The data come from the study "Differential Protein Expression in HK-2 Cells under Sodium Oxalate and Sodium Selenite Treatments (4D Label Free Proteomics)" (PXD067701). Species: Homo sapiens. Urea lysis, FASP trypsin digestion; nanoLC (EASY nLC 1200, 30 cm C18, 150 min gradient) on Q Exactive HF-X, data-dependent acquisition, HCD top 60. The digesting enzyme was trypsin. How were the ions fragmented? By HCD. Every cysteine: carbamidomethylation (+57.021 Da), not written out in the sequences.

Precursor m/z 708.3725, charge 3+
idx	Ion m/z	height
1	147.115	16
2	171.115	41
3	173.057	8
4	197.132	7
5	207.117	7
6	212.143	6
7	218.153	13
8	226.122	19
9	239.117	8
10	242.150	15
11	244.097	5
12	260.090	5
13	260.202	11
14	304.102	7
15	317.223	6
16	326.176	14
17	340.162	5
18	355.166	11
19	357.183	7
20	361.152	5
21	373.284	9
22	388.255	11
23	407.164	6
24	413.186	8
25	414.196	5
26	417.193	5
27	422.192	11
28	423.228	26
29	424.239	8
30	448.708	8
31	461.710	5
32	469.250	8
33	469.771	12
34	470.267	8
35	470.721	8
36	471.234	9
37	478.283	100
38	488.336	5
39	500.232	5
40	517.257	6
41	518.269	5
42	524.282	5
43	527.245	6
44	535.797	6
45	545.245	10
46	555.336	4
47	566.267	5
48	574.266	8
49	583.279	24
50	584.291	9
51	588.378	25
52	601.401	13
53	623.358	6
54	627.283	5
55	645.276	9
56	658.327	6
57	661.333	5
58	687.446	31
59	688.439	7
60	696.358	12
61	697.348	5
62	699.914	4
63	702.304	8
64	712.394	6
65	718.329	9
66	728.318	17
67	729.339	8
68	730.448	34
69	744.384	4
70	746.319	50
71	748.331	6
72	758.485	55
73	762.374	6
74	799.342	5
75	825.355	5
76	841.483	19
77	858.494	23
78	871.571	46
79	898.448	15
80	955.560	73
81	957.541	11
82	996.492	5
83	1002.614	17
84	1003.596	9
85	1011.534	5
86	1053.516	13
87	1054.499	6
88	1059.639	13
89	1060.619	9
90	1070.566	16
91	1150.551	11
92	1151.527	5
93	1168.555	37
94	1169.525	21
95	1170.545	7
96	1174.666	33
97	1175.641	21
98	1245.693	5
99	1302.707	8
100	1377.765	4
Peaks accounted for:
147.115 y1+
173.057 b2+
260.090 b3+
260.202 y2+
326.176 int. PLD
355.166 int. PQE
373.284 y3+
407.164 b4+
413.186 b8-H2O++
422.192 b8++
423.228 int. PPLD
461.710 b9-H2O++
469.771 y8-NH3++
470.721 b9++
478.283 y8++
535.797 y9++
583.279 int. PQELD
601.401 y5+
645.276 b6+
718.329 a7+
728.318 b7-H2O+
730.448 y6+
746.319 b7+
825.355 b8-H2O+
841.483 y7-NH3+
858.494 y7+
955.560 y8+
1053.516 b10+
1070.566 y9+
1150.551 b11-H2O+
1168.555 b11+
1377.765 y12+
Candidates:
1. GDSFTHTPPLDPQELDILK (confidence 0.99)
PTMs: none; Chemical formula: C95H147N23O32; Calculated monoisotopic mass: 2122.0582 Da; Intensity explained: 46%; Backbone bonds with an ion: 15 of 18; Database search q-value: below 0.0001; Protein match: Epidermal growth factor receptor (EGFR, P00533); Protein positions: 378-396; Precursor neutral mass: 2122.096 Da; Residues the ladder does not order: G1-D2, T5-H6, L15-D16